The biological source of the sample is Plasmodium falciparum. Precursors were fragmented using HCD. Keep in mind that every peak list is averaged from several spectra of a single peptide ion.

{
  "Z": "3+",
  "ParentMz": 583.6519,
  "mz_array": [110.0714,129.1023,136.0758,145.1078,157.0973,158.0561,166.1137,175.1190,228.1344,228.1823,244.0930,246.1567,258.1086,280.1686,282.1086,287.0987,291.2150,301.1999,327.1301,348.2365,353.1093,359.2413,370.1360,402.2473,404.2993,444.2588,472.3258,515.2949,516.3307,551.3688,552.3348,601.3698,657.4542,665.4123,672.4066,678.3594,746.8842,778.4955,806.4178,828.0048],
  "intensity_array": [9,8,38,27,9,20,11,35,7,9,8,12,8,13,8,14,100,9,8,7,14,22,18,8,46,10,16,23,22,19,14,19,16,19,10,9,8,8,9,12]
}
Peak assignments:
* 175.1190 = y1
* 166.1137 = y2++
* 280.1686 = y4++
* 444.2588 = b3
* 515.2949 = b4
* 678.3594 = b5
* 806.4178 = b6
* 258.1086 = int GEA
* 136.0758 = Y immonium
* 145.1078 = cleaved tag
Peptide matches:
- [iTRAQ4plex]-IGEAYQVLGDVERR (secure, 99%)
Modifications: an iTRAQ 4-plex tag on the N-terminus
Molecular formula: C73[13C]3H125N22[15N]O24
Theoretical neutral mass: 1747.9339 Da
Intensity explained: 27%
Cleavages seen: 7 of 13